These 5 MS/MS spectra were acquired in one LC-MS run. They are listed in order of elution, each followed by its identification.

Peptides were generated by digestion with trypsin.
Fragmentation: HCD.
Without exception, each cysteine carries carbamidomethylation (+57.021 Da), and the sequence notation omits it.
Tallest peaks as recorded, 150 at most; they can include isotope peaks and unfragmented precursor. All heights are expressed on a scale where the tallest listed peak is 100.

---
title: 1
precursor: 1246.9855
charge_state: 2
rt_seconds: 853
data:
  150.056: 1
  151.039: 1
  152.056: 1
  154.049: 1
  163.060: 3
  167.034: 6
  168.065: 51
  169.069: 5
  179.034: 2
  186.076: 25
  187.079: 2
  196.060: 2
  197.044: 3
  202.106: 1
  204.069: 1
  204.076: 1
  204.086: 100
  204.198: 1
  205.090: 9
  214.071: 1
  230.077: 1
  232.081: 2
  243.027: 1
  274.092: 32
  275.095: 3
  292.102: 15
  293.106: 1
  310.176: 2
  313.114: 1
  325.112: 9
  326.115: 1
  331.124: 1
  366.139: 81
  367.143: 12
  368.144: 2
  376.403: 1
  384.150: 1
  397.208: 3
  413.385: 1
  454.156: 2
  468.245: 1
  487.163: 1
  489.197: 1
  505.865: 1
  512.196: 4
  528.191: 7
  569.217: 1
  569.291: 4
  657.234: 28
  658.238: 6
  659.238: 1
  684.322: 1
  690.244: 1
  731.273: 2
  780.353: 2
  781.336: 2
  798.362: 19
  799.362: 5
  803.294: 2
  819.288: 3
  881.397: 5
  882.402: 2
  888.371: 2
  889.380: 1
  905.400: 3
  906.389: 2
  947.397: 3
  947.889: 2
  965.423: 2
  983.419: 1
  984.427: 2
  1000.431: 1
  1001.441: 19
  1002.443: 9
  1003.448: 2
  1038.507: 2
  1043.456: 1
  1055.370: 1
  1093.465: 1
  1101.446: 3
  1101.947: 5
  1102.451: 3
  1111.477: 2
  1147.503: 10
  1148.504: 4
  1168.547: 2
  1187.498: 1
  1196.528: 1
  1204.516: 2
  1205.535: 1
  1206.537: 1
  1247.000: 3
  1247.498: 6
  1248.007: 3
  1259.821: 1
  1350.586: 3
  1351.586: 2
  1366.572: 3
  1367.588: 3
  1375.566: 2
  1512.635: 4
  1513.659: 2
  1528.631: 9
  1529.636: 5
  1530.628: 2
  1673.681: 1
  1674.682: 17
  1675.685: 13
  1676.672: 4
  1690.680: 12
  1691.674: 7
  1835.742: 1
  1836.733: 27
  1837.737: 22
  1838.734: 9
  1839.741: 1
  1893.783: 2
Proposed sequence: N[Glycan:HexNAc3Hex4Fuc1NeuAc1]DTASYK
Match probability: 90%
Chemical formula: C98H157N13O61 | Theoretical neutral mass: 2491.9583 Da
Fragment annotation: oxonium HexNAc-2H2O at 168.07; oxonium HexNAc-2H2O iso1 at 169.07; oxonium HexNAc-H2O at 186.08; oxonium HexNAc-H2O iso1 at 187.08; oxonium HexNAc at 204.09; oxonium HexNAc iso1 at 205.09; b2 at 230.08; oxonium NeuAc-H2O at 274.09; oxonium NeuAc-H2O iso1 at 275.10; oxonium NeuAc at 292.10; oxonium NeuAc iso1 at 293.11; y2 at 310.18; b3-H2O at 313.11; b3 at 331.12; oxonium HexHexNAc at 366.14; oxonium HexHexNAc iso1 at 367.14; oxonium HexHexNAc iso2 at 368.14; b4-H2O at 384.15; y3 at 397.21; y4 at 468.25; b5 at 489.20; oxonium HexHexNAcFuc at 512.20; oxonium Hex2HexNAc at 528.19; y5 at 569.29; oxonium HexHexNAcNeuAc at 657.23; oxonium HexHexNAcNeuAc iso1 at 658.24; oxonium HexHexNAcNeuAc iso2 at 659.24; y6 at 684.32; Y0 at 798.36; Y0 iso1 at 799.36; Y1 at 1001.44; Y1 iso1 at 1002.44; Y1 iso2 at 1003.45; Y1+Fuc at 1147.50; Y1+Fuc iso1 at 1148.50; Y2 at 1204.52; Y2+Fuc at 1350.59; Y2+Fuc iso1 at 1351.59; Y3 at 1366.57; Y4 at 1528.63; Y4 iso1 at 1529.64; Y4 iso2 at 1530.63; Y5 at 1690.68; Y5 iso1 at 1691.67

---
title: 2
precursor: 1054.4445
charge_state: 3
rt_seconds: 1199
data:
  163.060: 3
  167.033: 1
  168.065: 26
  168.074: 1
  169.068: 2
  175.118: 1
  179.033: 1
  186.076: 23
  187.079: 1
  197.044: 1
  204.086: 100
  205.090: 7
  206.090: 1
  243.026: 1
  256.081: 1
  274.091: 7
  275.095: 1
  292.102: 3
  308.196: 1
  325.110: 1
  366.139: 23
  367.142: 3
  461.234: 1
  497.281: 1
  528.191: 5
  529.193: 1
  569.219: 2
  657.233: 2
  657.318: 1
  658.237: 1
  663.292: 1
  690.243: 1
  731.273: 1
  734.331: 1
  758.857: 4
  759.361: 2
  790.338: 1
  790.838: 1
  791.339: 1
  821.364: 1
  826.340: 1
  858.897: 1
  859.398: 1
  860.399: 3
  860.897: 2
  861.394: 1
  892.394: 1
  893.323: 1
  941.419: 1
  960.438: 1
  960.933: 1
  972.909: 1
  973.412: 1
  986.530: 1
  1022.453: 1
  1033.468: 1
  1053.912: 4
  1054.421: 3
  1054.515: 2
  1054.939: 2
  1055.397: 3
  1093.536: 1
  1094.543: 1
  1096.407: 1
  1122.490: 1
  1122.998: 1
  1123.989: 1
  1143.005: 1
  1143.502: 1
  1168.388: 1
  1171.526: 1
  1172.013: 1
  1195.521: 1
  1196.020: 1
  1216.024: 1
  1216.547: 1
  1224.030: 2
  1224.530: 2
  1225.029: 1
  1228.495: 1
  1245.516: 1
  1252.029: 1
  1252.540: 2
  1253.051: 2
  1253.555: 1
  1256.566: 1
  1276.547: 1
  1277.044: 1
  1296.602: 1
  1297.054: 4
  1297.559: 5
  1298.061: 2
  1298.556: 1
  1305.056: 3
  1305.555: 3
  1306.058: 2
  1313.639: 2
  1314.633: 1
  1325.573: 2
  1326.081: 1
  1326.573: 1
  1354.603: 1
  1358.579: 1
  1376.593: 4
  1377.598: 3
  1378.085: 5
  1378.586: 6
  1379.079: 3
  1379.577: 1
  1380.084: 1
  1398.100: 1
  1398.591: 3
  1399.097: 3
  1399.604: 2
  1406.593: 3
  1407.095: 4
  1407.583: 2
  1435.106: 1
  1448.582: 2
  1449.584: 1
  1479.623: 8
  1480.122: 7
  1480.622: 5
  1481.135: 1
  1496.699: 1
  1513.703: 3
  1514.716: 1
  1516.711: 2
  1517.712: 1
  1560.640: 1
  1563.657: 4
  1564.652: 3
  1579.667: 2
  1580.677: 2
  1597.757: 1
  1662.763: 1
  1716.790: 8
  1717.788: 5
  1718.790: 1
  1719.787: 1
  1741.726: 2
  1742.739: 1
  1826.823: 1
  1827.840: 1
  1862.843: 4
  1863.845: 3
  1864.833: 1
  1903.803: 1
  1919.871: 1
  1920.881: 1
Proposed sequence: AEPPLNASASDQGEK, glycosylated (about 1648 Da of glycan, composition uncertain)
Match probability: 90%
Fragment annotation: oxonium HexNAc-2H2O at 168.07; oxonium HexNAc-2H2O iso1 at 169.07; oxonium HexNAc-H2O at 186.08; oxonium HexNAc-H2O iso1 at 187.08; oxonium HexNAc at 204.09; oxonium HexNAc iso1 at 205.09; oxonium HexNAc iso2 at 206.09; int(PPL) at 308.20; oxonium HexHexNAc at 366.14; oxonium HexHexNAc iso1 at 367.14; y4 at 461.23; oxonium Hex2HexNAc at 528.19; oxonium Hex2HexNAc iso1 at 529.19; y13++ at 657.32; y8 at 821.36; Y1++ at 858.90; Y1++ iso1 at 859.40; y9 at 892.39; Y2++ at 960.44; Y2++ iso1 at 960.93; Y4++ at 1122.49; Y4++ iso1 at 1123.00; y13 at 1313.64; y13 iso1 at 1314.63; Y0 at 1513.70; Y0 iso1 at 1514.72; Y1 at 1716.79; Y1 iso1 at 1717.79; Y1 iso2 at 1718.79; Y1 iso3 at 1719.79; Y1+Fuc at 1862.84; Y1+Fuc iso1 at 1863.85; Y1+Fuc iso2 at 1864.83; Y2 at 1919.87; Y2 iso1 at 1920.88

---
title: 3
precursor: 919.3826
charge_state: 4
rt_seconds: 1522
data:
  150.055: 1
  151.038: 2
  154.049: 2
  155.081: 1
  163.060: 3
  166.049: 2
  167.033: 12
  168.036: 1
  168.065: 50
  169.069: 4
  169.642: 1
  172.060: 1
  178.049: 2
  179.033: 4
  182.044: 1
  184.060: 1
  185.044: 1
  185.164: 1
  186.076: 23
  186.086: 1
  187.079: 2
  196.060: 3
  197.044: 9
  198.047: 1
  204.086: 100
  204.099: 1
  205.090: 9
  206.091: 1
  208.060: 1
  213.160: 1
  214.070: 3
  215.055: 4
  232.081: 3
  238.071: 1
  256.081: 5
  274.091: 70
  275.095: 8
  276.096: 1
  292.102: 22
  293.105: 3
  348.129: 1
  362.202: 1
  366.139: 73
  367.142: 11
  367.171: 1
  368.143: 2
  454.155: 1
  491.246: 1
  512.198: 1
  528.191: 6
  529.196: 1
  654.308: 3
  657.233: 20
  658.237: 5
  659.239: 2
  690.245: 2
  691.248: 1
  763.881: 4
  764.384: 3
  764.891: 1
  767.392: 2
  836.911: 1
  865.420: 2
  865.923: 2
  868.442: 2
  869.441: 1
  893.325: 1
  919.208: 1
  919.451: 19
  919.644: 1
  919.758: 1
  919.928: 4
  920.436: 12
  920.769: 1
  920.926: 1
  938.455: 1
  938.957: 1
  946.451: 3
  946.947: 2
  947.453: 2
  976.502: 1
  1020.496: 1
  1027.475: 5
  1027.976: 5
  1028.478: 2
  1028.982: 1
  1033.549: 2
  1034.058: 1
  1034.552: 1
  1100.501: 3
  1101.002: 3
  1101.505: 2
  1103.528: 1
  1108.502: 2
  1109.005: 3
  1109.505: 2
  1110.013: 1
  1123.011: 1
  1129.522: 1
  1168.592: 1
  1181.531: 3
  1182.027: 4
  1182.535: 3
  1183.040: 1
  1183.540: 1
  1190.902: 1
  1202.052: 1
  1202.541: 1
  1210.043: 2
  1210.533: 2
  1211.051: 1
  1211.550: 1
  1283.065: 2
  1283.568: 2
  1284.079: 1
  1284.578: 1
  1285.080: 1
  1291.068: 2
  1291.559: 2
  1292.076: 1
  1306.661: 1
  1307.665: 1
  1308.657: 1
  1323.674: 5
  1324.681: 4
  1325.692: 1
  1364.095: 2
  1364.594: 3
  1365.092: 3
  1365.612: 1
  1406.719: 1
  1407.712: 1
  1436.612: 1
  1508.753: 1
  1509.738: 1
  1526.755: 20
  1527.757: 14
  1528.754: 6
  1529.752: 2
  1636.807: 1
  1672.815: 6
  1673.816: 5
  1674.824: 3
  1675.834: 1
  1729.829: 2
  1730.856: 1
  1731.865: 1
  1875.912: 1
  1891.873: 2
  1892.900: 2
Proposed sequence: IVN[Glycan:HexNAc4Hex5Fuc1NeuAc2]ETLYENTK
Match probability: 90%
Chemical formula: C148H240N20O86 | Theoretical neutral mass: 3673.5022 Da
Fragment annotation: oxonium HexNAc-2H2O at 168.07; oxonium HexNAc-2H2O iso1 at 169.07; a2 at 185.16; oxonium HexNAc-H2O at 186.08; oxonium HexNAc-H2O iso1 at 187.08; oxonium HexNAc at 204.09; oxonium HexNAc iso1 at 205.09; oxonium HexNAc iso2 at 206.09; oxonium NeuAc-H2O at 274.09; oxonium NeuAc-H2O iso1 at 275.10; oxonium NeuAc-H2O iso2 at 276.10; oxonium NeuAc at 292.10; oxonium NeuAc iso1 at 293.11; oxonium HexHexNAc at 366.14; oxonium HexHexNAc iso1 at 367.14; oxonium HexHexNAc iso2 at 368.14; y4 at 491.25; oxonium HexHexNAcFuc at 512.20; oxonium Hex2HexNAc at 528.19; oxonium Hex2HexNAc iso1 at 529.20; y5 at 654.31; oxonium HexHexNAcNeuAc at 657.23; oxonium HexHexNAcNeuAc iso1 at 658.24; oxonium HexHexNAcNeuAc iso2 at 659.24; Y1++ at 763.88; Y1++ iso1 at 764.38; Y1++ iso2 at 764.89; y6 at 767.39; Y1+Fuc++ at 836.91; Y2++ at 865.42; Y2++ iso1 at 865.92; y7 at 868.44; y7 iso1 at 869.44; Y3++ at 946.45; Y3++ iso1 at 946.95; Y3++ iso2 at 947.45; Y4++ at 1027.48; Y4++ iso1 at 1027.98; Y4++ iso2 at 1028.48; Y4++ iso3 at 1028.98; Y5++ at 1108.50; Y5++ iso1 at 1109.01; Y5++ iso2 at 1109.51; Y5++ iso3 at 1110.01; Y0 at 1323.67; Y0 iso1 at 1324.68; Y0 iso2 at 1325.69; Y1 at 1526.76; Y1 iso1 at 1527.76; Y1 iso2 at 1528.75; Y1 iso3 at 1529.75; Y1+Fuc at 1672.82; Y1+Fuc iso1 at 1673.82; Y1+Fuc iso2 at 1674.82; Y1+Fuc iso3 at 1675.83; Y2 at 1729.83; Y3 at 1891.87

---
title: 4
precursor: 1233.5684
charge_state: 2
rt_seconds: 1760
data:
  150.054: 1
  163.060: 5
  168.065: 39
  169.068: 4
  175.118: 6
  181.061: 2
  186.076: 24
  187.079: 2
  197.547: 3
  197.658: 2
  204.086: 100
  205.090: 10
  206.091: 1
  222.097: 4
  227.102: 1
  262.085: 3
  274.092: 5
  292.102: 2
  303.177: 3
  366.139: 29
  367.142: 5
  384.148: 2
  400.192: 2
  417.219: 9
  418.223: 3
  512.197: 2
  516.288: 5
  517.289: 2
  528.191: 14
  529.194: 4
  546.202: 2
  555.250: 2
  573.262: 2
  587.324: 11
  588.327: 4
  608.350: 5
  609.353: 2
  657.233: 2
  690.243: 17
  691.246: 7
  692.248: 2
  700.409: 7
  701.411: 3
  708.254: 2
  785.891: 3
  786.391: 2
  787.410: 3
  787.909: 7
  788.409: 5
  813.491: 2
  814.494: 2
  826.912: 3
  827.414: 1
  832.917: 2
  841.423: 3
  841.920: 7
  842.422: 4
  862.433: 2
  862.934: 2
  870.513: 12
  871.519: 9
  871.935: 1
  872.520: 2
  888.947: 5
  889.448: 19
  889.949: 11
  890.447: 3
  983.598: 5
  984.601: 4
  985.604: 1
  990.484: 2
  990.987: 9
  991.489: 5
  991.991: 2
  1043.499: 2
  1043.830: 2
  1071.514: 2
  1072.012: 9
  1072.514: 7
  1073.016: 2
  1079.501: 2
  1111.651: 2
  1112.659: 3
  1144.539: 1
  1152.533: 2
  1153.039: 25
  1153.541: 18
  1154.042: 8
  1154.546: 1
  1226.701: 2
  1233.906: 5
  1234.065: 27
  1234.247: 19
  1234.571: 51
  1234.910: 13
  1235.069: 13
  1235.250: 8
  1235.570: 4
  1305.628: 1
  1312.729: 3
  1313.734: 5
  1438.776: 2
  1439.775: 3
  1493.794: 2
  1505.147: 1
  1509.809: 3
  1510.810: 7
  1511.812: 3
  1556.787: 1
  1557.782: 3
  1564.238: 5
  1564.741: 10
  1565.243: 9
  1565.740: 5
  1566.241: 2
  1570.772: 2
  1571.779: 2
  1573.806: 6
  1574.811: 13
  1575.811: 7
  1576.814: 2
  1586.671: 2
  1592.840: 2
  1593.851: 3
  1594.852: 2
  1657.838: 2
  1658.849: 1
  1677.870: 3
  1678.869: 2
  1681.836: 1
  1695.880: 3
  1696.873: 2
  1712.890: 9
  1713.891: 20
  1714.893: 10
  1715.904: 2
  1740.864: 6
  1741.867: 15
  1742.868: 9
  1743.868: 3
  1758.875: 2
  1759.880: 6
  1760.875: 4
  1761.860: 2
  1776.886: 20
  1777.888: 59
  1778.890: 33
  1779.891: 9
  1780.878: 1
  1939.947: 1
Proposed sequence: NM[Oxidation]SNQLGLLAVNQR with an N-glycan of about 892 Da, composition not settled
Match probability: 90%
Fragment annotation: oxonium HexNAc-2H2O at 168.07; oxonium HexNAc-2H2O iso1 at 169.07; y1 at 175.12; oxonium HexNAc-H2O at 186.08; oxonium HexNAc-H2O iso1 at 187.08; oxonium HexNAc at 204.09; oxonium HexNAc iso1 at 205.09; oxonium HexNAc iso2 at 206.09; b2 at 262.09; y2 at 303.18; oxonium HexHexNAc at 366.14; oxonium HexHexNAc iso1 at 367.14; y3-NH3 at 400.19; y3 at 417.22; y3 iso1 at 418.22; y4 at 516.29; y4 iso1 at 517.29; oxonium Hex2HexNAc at 528.19; oxonium Hex2HexNAc iso1 at 529.19; y5 at 587.32; y5 iso1 at 588.33; y6 at 700.41; y6 iso1 at 701.41; Y0++ at 787.41; y7 at 813.49; y7 iso1 at 814.49; y8 at 870.51; y8 iso1 at 871.52; y8 iso2 at 872.52; Y1++ at 888.95; y9 at 983.60; y9 iso1 at 984.60; y9 iso2 at 985.60; Y2++ at 990.48; Y3++ at 1071.51; y10 at 1111.65; y10 iso1 at 1112.66; Y4++ at 1152.53; y12 at 1312.73; Y0 at 1573.81; Y1 at 1776.89

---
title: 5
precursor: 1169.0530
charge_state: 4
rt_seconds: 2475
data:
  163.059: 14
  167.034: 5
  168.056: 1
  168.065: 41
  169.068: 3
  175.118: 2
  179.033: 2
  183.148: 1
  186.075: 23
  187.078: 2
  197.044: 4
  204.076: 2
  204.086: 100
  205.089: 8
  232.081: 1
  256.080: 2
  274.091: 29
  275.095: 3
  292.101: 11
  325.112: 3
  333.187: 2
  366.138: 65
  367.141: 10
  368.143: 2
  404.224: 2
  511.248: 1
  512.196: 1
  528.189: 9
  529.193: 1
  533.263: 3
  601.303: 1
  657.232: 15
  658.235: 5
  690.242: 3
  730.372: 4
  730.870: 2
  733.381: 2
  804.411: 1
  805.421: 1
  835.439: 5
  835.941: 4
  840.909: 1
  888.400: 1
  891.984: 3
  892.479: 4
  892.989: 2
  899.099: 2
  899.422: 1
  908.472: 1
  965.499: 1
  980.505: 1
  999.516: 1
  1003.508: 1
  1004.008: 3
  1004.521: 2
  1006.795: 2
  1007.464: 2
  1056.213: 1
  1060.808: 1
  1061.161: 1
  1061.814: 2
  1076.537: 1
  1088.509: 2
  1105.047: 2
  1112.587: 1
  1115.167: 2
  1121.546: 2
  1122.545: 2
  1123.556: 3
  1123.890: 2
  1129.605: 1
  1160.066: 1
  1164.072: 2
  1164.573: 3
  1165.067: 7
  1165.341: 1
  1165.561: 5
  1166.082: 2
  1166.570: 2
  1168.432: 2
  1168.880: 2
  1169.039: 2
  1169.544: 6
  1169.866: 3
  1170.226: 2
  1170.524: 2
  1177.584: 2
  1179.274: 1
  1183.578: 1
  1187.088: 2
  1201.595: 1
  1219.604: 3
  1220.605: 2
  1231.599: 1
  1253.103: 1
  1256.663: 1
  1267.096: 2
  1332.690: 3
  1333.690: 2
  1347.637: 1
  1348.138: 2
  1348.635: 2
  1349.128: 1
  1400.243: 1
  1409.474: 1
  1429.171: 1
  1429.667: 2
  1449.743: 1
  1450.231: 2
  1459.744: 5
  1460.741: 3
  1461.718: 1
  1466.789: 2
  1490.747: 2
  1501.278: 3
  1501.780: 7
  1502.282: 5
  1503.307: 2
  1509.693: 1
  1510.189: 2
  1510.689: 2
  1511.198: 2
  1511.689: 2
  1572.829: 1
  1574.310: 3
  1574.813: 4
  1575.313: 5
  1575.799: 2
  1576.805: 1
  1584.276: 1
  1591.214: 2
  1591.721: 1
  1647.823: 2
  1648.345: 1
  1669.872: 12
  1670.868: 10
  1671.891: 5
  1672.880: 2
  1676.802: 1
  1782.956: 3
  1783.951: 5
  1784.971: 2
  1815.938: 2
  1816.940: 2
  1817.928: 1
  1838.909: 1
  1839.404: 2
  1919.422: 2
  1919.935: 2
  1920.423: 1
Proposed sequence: EANLTSSVTILPLPLQNATVEAGTR with an N-glycan of about 2077 Da, composition not settled, taking the precursor as the M+1 isotope peak
Match probability: 90%
Fragment annotation: oxonium HexNAc-2H2O at 168.07; oxonium HexNAc-2H2O iso1 at 169.07; y1 at 175.12; oxonium HexNAc-H2O at 186.08; oxonium HexNAc-H2O iso1 at 187.08; oxonium HexNAc at 204.09; oxonium HexNAc iso1 at 205.09; y3 at 333.19; oxonium HexHexNAc at 366.14; oxonium HexHexNAc iso1 at 367.14; oxonium HexHexNAc iso2 at 368.14; y4 at 404.22; b5-H2O at 511.25; oxonium HexHexNAcFuc at 512.20; oxonium Hex2HexNAc at 528.19; oxonium Hex2HexNAc iso1 at 529.19; y5 at 533.26; y7 at 733.38; y8 at 804.41; b11-NH3 at 1112.59; b11 at 1129.61; y12 at 1256.66; y14 at 1466.79; Y2++ at 1501.28; Y2++ iso1 at 1501.78; Y2++ iso2 at 1502.28; Y2+Fuc++ at 1574.31; Y2+Fuc++ iso1 at 1574.81; Y2+Fuc++ iso2 at 1575.31